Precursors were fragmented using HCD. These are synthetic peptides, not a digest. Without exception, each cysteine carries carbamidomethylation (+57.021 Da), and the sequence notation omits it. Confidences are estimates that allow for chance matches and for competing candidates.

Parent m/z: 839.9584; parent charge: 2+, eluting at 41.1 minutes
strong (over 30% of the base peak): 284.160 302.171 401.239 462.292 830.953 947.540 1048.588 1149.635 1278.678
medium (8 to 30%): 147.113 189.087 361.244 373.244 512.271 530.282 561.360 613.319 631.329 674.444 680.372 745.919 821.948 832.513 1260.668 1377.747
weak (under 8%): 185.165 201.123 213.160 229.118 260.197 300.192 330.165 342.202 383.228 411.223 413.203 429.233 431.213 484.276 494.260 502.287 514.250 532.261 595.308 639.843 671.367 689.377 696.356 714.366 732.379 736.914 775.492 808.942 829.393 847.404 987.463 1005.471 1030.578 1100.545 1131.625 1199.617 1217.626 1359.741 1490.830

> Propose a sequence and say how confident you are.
{"TSLVETTDGTLVTTIK": 0.99}

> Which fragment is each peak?
1278.678 -> y12+ | 1149.635 -> y11+ | 302.171 -> b3+ | 284.160 -> b3-H2O+ | 1048.588 -> y10+ | 401.239 -> b4+ | 947.540 -> y9+ | 462.292 -> y4+ | 830.953 -> precursor-H2O++ | 1377.747 -> y13+ | 832.513 -> y8+ | 373.244 -> a4+ | 530.282 -> b5+ | 1260.668 -> y12-H2O+ | 512.271 -> b5-H2O+ | 561.360 -> y5+ | 361.244 -> y3+ | 189.087 -> b2+ | 680.372 -> y13-H2O++ | 674.444 -> y6+ | 745.919 -> y14++ | 613.319 -> b6-H2O+ | 147.113 -> y1+ | 631.329 -> b6+ | 502.287 -> a5+ | 714.366 -> b7-H2O+ | 689.377 -> y13++ | 775.492 -> y7+ | 213.160 -> internal LV | 736.914 -> y14-H2O++ | 185.165 -> internal LV-CO | 1217.626 -> b12+ | 383.228 -> b4-H2O+ | 847.404 -> b8+ | 260.197 -> y2+ | 431.213 -> internal VETT | 229.118 -> internal VE | 1100.545 -> b11-H2O+ | 330.165 -> internal VET | 1131.625 -> y11-H2O+ | 1199.617 -> b12-H2O+ | 342.202 -> internal LVE | 987.463 -> b10-H2O+ | 201.123 -> internal SL | 829.393 -> b8-H2O+ | 732.379 -> b7+ | 300.192 -> internal SLV | 1005.471 -> b10+ | 639.843 -> y12++ | 1030.578 -> y10-H2O+ | 1490.830 -> y14+ | 429.233 -> internal SLVE | 1359.741 -> y13-H2O+

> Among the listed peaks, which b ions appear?
b2, b3, b4, b5, b6, b7, b8, b10 and b12.

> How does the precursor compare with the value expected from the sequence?
The computed m/z is 839.9591; the error is therefore -0.8 ppm.